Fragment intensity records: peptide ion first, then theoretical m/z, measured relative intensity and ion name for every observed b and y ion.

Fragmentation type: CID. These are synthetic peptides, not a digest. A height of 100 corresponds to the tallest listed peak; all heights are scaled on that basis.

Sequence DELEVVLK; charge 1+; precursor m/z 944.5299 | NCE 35
358.161 <10> [b(3)]; 359.265 <18> [y(3)]; 458.334 <18> [y(4)]; 487.203 <23> [b(4)];
586.272 <100> [b(5)]; 587.376 <10> [y(5)]; 685.340 <95> [b(6)]; 700.460 <26> [y(6)];
798.424 <40> [b(7)]; 829.503 <45> [y(7)]

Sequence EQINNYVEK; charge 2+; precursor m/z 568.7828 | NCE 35
258.108 <17> [b(2)]; 276.155 <22> [y(2)]; 371.193 <3> [b(3)]; 375.224 <18> [y(3)];
440.232 <25> [y(7) 2+]; 485.235 <1> [b(4)]; 504.261 <1> [y(8) 2+]; 538.287 <43> [y(4)];
599.278 <1> [b(5)]; 652.330 <33> [y(5)]; 762.342 <1> [b(6)]; 766.373 <100> [y(6)];
861.410 <2> [b(7)]; 879.457 <41> [y(7)]; 990.453 <2> [b(8)]; 1007.516 <1> [y(8)]

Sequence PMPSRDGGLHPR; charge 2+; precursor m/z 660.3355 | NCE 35
229.101 <4> [b(2)]; 272.172 <19> [y(2)]; 318.682 <1> [y(6) 2+]; 326.153 <1> [b(3)];
371.171 <1> [b(7) 2+]; 376.196 <1> [y(7) 2+]; 409.231 <8> [y(3)]; 413.185 <4> [b(4)];
454.246 <2> [y(8) 2+]; 456.224 <3> [b(9) 2+]; 522.315 <3> [y(4)]; 524.753 <7> [b(10) 2+];
546.289 <19> [y(10) 2+]; 569.286 <12> [b(5)]; 573.280 <6> [b(11) 2+]; 579.336 <7> [y(5)];
611.809 <24> [y(11) 2+]; 636.358 <100> [y(6)]; 684.313 <80> [b(6)]; 741.335 <4> [b(7)];
751.385 <19> [y(7)]; 798.356 <5> [b(8)]; 907.486 <3> [y(8)]; 911.440 <10> [b(9)];
1048.499 <36> [b(10)]; 1091.570 <2> [y(10)]; 1145.552 <6> [b(11)]

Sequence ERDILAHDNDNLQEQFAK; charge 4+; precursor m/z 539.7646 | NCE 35
183.113 <1> [y(3) 2+]; 201.093 <1> [b(3) 2+]; 218.150 <3> [y(2)]; 247.142 <1> [y(4) 2+];
257.635 <1> [b(4) 2+]; 279.152 <1> [b(7) 3+]; 286.151 <1> [b(2)]; 311.663 <3> [y(5) 2+];
314.177 <1> [b(5) 2+]; 317.495 <1> [b(8) 3+]; 349.695 <1> [b(6) 2+]; 365.218 <6> [y(3)];
375.693 <13> [y(6) 2+]; 401.178 <2> [b(3)]; 418.225 <1> [b(7) 2+]; 432.235 <30> [y(7) 2+];
475.738 <12> [b(8) 2+]; 486.892 <2> [y(12) 3+]; 489.256 <1> [y(8) 2+]; 493.277 <14> [y(4)];
510.571 <3> [y(13) 3+]; 512.246 <14> [b(13) 3+]; 514.262 <3> [b(4)]; 548.266 <1> [y(14) 3+];
555.261 <11> [b(14) 3+]; 590.273 <11> [b(10) 2+]; 597.947 <5> [b(15) 3+]; 603.791 <1> [y(10) 2+];
622.320 <57> [y(5)]; 624.302 <5> [y(16) 3+]; 627.346 <2> [b(5)]; 646.970 <100> [b(16) 3+];
647.295 <100> [b(11) 2+]; 661.305 <4> [y(11) 2+]; 670.649 <15> [b(17) 3+]; 676.336 <1> [y(17) 3+];
698.383 <1> [b(6)]; 703.837 <54> [b(12) 2+]; 729.834 <1> [y(12) 2+]; 750.378 <39> [y(6)];
765.353 <1> [y(13) 2+]; 767.866 <13> [b(13) 2+]; 832.387 <1> [b(14) 2+]; 835.442 <1> [b(7)];
863.462 <1> [y(7)]; 878.437 <1> [y(15) 2+]; 896.416 <2> [b(15) 2+]; 950.469 <1> [b(8)];
969.951 <1> [b(16) 2+]; 1005.469 <1> [b(17) 2+]; 1064.512 <1> [b(9)]; 1092.532 <1> [y(9)];
1179.539 <1> [b(10)]; 1321.602 <1> [y(11)]

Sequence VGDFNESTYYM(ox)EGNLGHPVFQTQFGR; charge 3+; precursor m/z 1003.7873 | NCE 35
368.690 <1> [y(6) 2+]; 379.209 <4> [y(3)]; 419.193 <4> [b(4)]; 442.225 <1> [y(7) 2+];
507.267 <3> [y(4)]; 533.235 <7> [b(5)]; 540.285 <4> [y(9) 2+]; 608.315 <8> [y(5)];
637.325 <5> [y(11) 2+]; 662.278 <13> [b(6)]; 693.867 <7> [y(12) 2+]; 736.374 <9> [y(6)];
749.310 <11> [b(7)]; 750.889 <5> [y(13) 2+]; 779.400 <15> [y(14) 2+]; 843.921 <17> [y(15) 2+];
850.358 <7> [b(8)]; 883.442 <16> [y(7)]; 917.439 <42> [y(16) 2+]; 965.899 <15> [b(17) 2+];
982.510 <61> [y(8)]; 1013.421 <3> [b(9)]; 1014.426 <4> [b(18) 2+]; 1063.960 <5> [b(19) 2+];
1079.563 <43> [y(9)]; 1080.502 <71> [y(18) 2+]; 1131.026 <46> [y(19) 2+]; 1137.494 <7> [b(20) 2+];
1174.542 <100> [y(20) 2+]; 1201.523 <8> [b(21) 2+]; 1216.622 <8> [y(10)]; 1239.063 <15> [y(21) 2+];
1273.644 <7> [y(11)]; 1296.085 <47> [y(22) 2+]; 1316.076 <8> [b(23) 2+]; 1323.520 <3> [b(11)];
1369.619 <8> [y(23) 2+]; 1386.728 <10> [y(12)]; 1389.611 <6> [b(24) 2+]; 1452.562 <2> [b(12)];
1509.584 <3> [b(13)]; 1623.627 <1> [b(14)]; 1736.711 <2> [b(15)]; 1793.732 <1> [b(16)];
1833.870 <2> [y(16)]

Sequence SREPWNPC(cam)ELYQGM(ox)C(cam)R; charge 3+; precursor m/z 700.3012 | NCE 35
244.140 <2> [b(2)]; 270.107 <1> [y(4) 2+]; 328.661 <1> [b(5) 2+]; 334.136 <4> [y(5) 2+];
335.150 <10> [y(2)]; 373.183 <3> [b(3)]; 385.683 <4> [b(6) 2+]; 415.668 <14> [y(6) 2+];
434.209 <2> [b(7) 2+]; 470.236 <1> [b(4)]; 472.210 <9> [y(7) 2+]; 482.185 <9> [y(3)];
514.224 <8> [b(8) 2+]; 536.731 <5> [y(8) 2+]; 539.206 <76> [y(4)]; 578.746 <27> [b(9) 2+];
616.746 <4> [y(9) 2+]; 635.288 <91> [b(10) 2+]; 656.315 <54> [b(5)]; 665.273 <99> [y(10) 2+];
667.265 <80> [y(5)]; 716.819 <67> [b(11) 2+]; 722.294 <12> [y(11) 2+]; 770.358 <68> [b(6)];
780.849 <100> [b(12) 2+]; 809.359 <13> [b(13) 2+]; 830.328 <63> [y(6)]; 863.860 <6> [y(13) 2+];
867.411 <2> [b(7)]; 882.877 <27> [b(14) 2+]; 943.412 <19> [y(7)]; 962.892 <10> [b(15) 2+];
1027.441 <4> [b(8)]; 1072.455 <10> [y(8)]; 1156.484 <9> [b(9)]; 1232.486 <1> [y(9)];
1269.568 <11> [b(10)]; 1329.538 <3> [y(10)]; 1432.631 <5> [b(11)]; 1560.690 <1> [b(12)]

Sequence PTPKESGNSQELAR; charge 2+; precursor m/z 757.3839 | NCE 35
246.156 <1> [y(2)]; 296.160 <1> [b(3)]; 359.240 <1> [y(3)]; 406.201 <1> [b(8) 2+];
409.212 <1> [y(7) 2+]; 424.255 <1> [b(4)]; 481.239 <1> [y(9) 2+]; 488.283 <1> [y(4)];
553.298 <2> [b(5)]; 609.807 <2> [y(11) 2+]; 616.341 <1> [y(5)]; 634.810 <1> [b(12) 2+];
640.330 <1> [b(6)]; 658.334 <100> [y(12) 2+]; 670.328 <1> [b(13) 2+]; 697.352 <1> [b(7)];
703.373 <3> [y(6)]; 708.857 <6> [y(13) 2+]; 811.394 <1> [b(8)]; 817.416 <1> [y(7)];
874.438 <4> [y(8)]; 898.427 <1> [b(9)]; 961.470 <10> [y(9)]; 1026.485 <1> [b(10)];
1090.512 <11> [y(10)]; 1155.528 <1> [b(11)]; 1218.607 <1> [y(11)]; 1268.612 <1> [b(12)];
1315.660 <3> [y(12)]; 1339.649 <1> [b(13)]

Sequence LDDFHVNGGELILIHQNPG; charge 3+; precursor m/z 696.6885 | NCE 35
229.118 <1> [b(2)]; 287.135 <1> [y(3)]; 333.172 <1> [y(6) 2+]; 344.145 <1> [b(3)];
364.174 <1> [b(6) 2+]; 389.714 <1> [y(7) 2+]; 415.194 <1> [y(4)]; 421.196 <1> [b(7) 2+];
446.256 <1> [y(8) 2+]; 478.217 <1> [b(9) 2+]; 491.214 <1> [b(4)]; 502.798 <1> [y(9) 2+];
542.738 <2> [b(10) 2+]; 552.253 <4> [y(5)]; 567.319 <2> [y(10) 2+]; 595.830 <2> [y(11) 2+];
599.280 <8> [b(11) 2+]; 624.341 <8> [y(12) 2+]; 628.273 <2> [b(5)]; 655.822 <12> [b(12) 2+];
665.337 <14> [y(6)]; 681.362 <17> [y(13) 2+]; 712.364 <7> [b(13) 2+]; 727.341 <1> [b(6)];
730.896 <1> [y(14) 2+]; 768.906 <3> [b(14) 2+]; 778.421 <5> [y(7)]; 799.426 <1> [y(15) 2+];
837.436 <5> [b(15) 2+]; 841.384 <1> [b(7)]; 891.505 <3> [y(8)]; 898.405 <1> [b(8)];
901.465 <8> [b(16) 2+]; 930.474 <1> [y(17) 2+]; 955.427 <1> [b(9)]; 958.487 <100> [b(17) 2+];
1004.589 <1> [y(9)]; 1084.469 <2> [b(10)]; 1133.631 <1> [y(10)]; 1190.653 <1> [y(11)];
1197.553 <2> [b(11)]; 1247.674 <1> [y(12)]; 1310.638 <1> [b(12)]; 1423.722 <1> [b(13)];
1536.806 <1> [b(14)]

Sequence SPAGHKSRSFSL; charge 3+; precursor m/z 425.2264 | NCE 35
132.102 <4> [y(1)]; 185.092 <13> [b(2)]; 219.134 <4> [y(2)]; 225.608 <1> [b(5) 2+];
256.129 <6> [b(3)]; 289.656 <5> [b(6) 2+]; 305.171 <1> [y(5) 2+]; 313.151 <1> [b(4)];
333.172 <7> [b(7) 2+]; 348.687 <2> [y(6) 2+]; 366.202 <3> [y(3)]; 411.222 <2> [b(8) 2+];
412.735 <23> [y(7) 2+]; 450.210 <2> [b(5)]; 453.234 <1> [y(4)]; 454.738 <1> [b(9) 2+];
481.264 <8> [y(8) 2+]; 509.775 <40> [y(9) 2+]; 528.273 <13> [b(10) 2+]; 545.294 <100> [y(10) 2+];
571.789 <43> [b(11) 2+]; 578.305 <1> [b(6)]; 593.820 <31> [y(11) 2+]; 609.336 <1> [y(5)];
696.367 <7> [y(6)]; 824.462 <1> [y(7)]

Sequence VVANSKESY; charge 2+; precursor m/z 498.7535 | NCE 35
182.081 <12> [y(1)]; 199.144 <33> [b(2)]; 269.113 <7> [y(2)]; 270.181 <7> [b(3)];
300.179 <1> [b(6) 2+]; 307.145 <1> [y(5) 2+]; 364.701 <3> [b(7) 2+]; 384.224 <27> [b(4)];
408.217 <18> [b(8) 2+]; 449.219 <3> [y(8) 2+]; 471.256 <11> [b(5)]; 526.251 <5> [y(4)];
599.351 <1> [b(6)]; 613.283 <7> [y(5)]; 727.326 <14> [y(6)]; 728.394 <11> [b(7)];
798.363 <100> [y(7)]; 815.426 <14> [b(8)]; 897.431 <4> [y(8)]

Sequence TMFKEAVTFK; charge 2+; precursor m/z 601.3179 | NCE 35
233.095 <14> [b(2)]; 283.171 <1> [y(5) 2+]; 294.181 <9> [y(2)]; 319.154 <1> [b(5) 2+];
380.164 <6> [b(3)]; 395.229 <16> [y(3)]; 404.207 <1> [b(7) 2+]; 411.740 <7> [y(7) 2+];
485.274 <100> [y(8) 2+]; 494.297 <9> [y(4)]; 508.259 <4> [b(4)]; 528.265 <3> [b(9) 2+];
550.794 <23> [y(9) 2+]; 565.334 <26> [y(5)]; 637.301 <9> [b(5)]; 694.377 <70> [y(6)];
708.339 <7> [b(6)]; 807.407 <14> [b(7)]; 822.472 <46> [y(7)]; 908.455 <9> [b(8)];
969.540 <73> [y(8)]; 1055.523 <10> [b(9)]; 1100.581 <1> [y(9)]